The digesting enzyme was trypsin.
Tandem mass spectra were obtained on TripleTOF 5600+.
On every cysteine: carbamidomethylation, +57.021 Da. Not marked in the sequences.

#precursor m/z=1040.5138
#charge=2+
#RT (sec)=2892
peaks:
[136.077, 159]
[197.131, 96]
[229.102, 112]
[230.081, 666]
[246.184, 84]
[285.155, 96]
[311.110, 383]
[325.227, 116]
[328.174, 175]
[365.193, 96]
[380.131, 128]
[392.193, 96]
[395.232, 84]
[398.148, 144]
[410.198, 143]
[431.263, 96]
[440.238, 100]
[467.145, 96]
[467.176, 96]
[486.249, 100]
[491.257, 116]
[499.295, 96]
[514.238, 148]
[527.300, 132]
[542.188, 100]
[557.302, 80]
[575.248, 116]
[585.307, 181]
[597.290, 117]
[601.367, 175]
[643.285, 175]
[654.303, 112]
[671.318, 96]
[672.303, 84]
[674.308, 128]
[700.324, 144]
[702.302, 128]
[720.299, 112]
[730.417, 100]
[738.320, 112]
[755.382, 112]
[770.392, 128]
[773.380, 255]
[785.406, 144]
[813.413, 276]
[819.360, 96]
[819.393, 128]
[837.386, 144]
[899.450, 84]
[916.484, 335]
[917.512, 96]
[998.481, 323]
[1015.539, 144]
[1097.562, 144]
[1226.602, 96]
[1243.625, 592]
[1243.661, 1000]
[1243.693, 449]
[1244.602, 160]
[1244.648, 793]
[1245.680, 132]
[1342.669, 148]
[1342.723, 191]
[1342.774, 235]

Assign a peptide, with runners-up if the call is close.
YM(ox)SSGPVVPMVWEGLNAVK, probability 0.99

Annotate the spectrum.
ion	m/z
Imm-Y	136.08
y2	246.18
int. GLN	285.16
b2	311.11
b3-H2O	380.13
b3	398.15
y4	431.26
b5	542.19
b6-CH4SO	575.25
y6	601.37
b7-H2O	720.30
y7	730.42
b7	738.32
b8-H2O	819.36
b8	837.39
y8-NH3	899.45
y8	916.48
y9	1015.54
y11-NH3	1226.60
y11	1243.66
y12	1342.72

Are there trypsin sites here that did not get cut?
It has none.

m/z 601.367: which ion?
m/z 601.367 represents y6, namely the last 6 residues (GLNAVK), charge 1+.

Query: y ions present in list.
y2, y4, y6, y7, y8, y9, y11 and y12.

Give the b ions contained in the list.
b2, b3, b5, b7 and b8.